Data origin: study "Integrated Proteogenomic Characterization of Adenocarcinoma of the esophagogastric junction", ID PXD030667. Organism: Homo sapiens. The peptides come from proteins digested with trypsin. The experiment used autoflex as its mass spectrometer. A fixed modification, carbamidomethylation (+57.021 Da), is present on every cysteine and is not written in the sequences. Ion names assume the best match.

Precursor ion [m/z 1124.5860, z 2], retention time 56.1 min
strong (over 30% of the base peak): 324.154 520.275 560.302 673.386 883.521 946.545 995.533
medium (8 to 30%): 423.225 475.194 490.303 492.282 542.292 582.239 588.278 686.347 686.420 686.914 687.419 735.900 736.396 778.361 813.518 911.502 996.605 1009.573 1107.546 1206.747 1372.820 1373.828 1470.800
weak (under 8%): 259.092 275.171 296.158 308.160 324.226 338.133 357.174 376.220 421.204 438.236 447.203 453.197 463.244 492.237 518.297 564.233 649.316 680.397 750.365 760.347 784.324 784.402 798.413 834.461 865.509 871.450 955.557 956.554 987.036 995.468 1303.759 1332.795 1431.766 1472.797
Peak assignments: y3 +AGK (275.171) | y4 +T (376.220) | y6 +PS (560.302) | y7 +L (673.386) | y9 +PI (883.521) | y10 +I (996.605) | y12 +PI (1206.747) | y14 +PS(ph) (1470.800) | y14 2+ (735.900) | y19 2+ (995.533) | b2 +EE (259.092) | b4 +PP (453.197) | b5 +E (582.239) | b7 +PV (778.361) | y6-H2O (542.292) | y9-H2O (865.509) | y14-H3PO4 (1372.820) | y14-H3PO4 2+ (686.914) | y19-H3PO4 2+ (946.545) | b3-H2O (338.133) | b5-H2O (564.233) | b7-H2O (760.347) | a7 (750.365) | int EPP (324.154) | int PII (324.226) | int PSTA (357.174) | int PPEP (421.204) | int PEPV (423.225) | int PS(ph)PI (475.194) | int PPEPV (520.275) | int PS(ph)PII (588.278) | y14-H3PO4 2+ isotope (687.419) | y14 2+ isotope (736.396) | y14-H3PO4 isotope (1373.828)
Possible identities: {"EEPPEPVPS(ph)PIIPILPSTAGK": "secure"}
Elemental formula: C100H163N22O34P; Mass error: +6.0 ppm; Intensity explained: 73%; Bonds covered: 11 of 20; Species: Homo sapiens; Order taken from the database: P6-V7, P8-S9, P10-I11, P13-I14, P16-S17, A19-K21